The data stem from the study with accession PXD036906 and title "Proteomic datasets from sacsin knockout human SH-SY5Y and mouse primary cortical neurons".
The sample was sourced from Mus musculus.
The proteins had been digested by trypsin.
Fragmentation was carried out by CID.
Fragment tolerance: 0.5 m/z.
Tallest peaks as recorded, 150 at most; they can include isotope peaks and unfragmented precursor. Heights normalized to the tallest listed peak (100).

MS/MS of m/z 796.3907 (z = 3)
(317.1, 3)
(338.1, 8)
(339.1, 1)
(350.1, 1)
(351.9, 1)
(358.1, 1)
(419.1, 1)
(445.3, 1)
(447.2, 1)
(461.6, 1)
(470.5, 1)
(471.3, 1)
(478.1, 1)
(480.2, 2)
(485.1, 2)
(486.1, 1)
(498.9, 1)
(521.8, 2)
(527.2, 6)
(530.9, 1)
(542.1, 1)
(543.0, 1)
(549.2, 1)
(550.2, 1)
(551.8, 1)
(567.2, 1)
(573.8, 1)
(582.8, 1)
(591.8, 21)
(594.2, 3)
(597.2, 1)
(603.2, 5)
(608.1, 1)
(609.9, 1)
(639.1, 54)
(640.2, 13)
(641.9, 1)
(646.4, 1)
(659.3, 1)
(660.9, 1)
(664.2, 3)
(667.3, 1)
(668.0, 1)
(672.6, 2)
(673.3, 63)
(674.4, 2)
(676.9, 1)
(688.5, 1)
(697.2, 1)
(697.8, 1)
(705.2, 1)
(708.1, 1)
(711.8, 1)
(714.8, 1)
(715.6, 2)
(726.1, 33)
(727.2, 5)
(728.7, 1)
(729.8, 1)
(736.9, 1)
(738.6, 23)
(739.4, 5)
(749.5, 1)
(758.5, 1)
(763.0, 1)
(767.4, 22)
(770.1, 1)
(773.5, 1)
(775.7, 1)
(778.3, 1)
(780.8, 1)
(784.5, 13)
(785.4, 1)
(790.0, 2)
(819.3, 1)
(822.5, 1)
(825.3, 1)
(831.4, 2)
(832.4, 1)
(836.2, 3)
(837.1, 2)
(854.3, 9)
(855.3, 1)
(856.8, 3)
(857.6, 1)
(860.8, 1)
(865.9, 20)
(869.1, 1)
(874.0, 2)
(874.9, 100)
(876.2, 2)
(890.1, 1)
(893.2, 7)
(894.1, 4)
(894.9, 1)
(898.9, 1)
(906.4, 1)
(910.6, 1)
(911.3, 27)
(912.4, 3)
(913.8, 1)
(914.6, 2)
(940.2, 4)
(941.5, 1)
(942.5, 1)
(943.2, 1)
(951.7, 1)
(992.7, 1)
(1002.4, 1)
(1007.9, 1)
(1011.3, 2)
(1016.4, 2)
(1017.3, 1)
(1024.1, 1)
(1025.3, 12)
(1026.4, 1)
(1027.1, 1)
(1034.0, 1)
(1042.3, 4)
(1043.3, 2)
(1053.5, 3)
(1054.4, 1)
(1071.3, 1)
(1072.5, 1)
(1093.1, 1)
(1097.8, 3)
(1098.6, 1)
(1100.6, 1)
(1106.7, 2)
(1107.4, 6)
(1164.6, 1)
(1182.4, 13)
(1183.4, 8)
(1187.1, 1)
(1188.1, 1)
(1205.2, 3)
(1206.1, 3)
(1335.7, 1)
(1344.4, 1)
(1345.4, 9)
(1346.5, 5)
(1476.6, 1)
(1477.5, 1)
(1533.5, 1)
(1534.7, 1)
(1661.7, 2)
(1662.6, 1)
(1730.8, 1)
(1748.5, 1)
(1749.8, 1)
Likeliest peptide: [TMT6plex]-TFIFSDLEYMGQSPGFYR 99%
Monoisotopic mass: 2386.1507 Da; Explained intensity: 77%; Bonds covered: 10 of 17; Protein: Tryptophan--tRNA ligase, cytoplasmic (Wars1, P32921); Location: 236-253; Organism: Mus musculus; Residues whose order the peaks leave open: T1-D6, P14-G15, Y17-R18
Annotation: 874.9 [b13^2] | 673.3 [b9^2] | 639.1 [y5] | 726.1 [y6] | 911.3 [y8] | 738.6 [b10^2] | 767.4 [b11^2] | 591.8 [b8^2] | 865.9 [b13-H2O^2] | 1182.4 [b8] | 640.2 [y5 iso1] | 1345.4 [b9] | 854.3 [y7] | 338.1 [y2] | 1183.4 [b8 iso1] | 893.2 [y8-H2O] | 527.2 [b7^2] | 603.2 [y10^2] | 727.2 [y6 iso1] | 1346.5 [b9 iso1] | 1042.3 [y9] | 894.1 [y8-H2O iso1] | 940.2 [b6] | 1097.8 [b17-H2O^2] | 1053.5 [b7] | 664.2 [b9-H2O^2] | 594.2 [y10-H2O^2] | 1205.2 [y10] | 836.2 [y7-H2O] | 485.1 [y3] | 1016.4 [b16-H2O^2] | 1043.3 [y9 iso1] | 1054.4 [b7 iso1] | 855.3 [y7 iso1] | 486.1 [y3 iso1]